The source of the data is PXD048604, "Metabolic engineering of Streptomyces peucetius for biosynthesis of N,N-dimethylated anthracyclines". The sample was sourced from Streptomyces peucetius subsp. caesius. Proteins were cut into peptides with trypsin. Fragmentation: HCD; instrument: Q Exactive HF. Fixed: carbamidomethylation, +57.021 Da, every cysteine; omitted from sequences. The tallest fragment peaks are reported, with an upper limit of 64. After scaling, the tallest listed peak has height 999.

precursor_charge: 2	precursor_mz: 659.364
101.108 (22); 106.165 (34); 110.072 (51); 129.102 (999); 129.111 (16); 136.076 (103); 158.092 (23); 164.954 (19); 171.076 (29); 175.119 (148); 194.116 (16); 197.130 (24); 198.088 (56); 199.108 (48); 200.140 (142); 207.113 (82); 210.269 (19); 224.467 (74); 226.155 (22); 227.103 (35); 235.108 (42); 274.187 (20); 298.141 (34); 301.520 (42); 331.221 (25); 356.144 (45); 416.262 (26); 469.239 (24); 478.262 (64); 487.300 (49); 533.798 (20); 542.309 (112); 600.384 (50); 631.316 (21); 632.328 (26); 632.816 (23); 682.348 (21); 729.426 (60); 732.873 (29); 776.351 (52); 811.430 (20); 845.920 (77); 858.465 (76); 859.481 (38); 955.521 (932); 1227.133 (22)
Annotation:
175.119 y1 +R
274.187 y2 +V
416.262 y4 +AA
487.300 y5 +A
600.384 y6 +I
729.426 y7 +E
858.465 y8 +E
955.521 y9 +P
478.262 y9++
542.309 y10++ +K
235.108 b2 +YA
158.092 y1-NH3
533.798 y10-NH3++
207.113 a2
199.108 int. PE-CO
200.140 int. AK
226.155 int. KP
227.103 int. PE
356.144 int. PEE
101.108 imm. K
136.076 imm. Y
Call: YAKPEEIAAAVR
Estimated probability: 0.99
Monoisotopic mass: 1316.7089 Da
Matched intensity: 54%
Bonds covered: 9 of 11
Protein: 3-oxoacyl-[acyl-carrier-protein] reductase (fabG, A0ABY6I601)
Organism: Streptomyces peucetius
Neutral mass: 1316.713 Da
Residues the ladder does not order: Y1-A2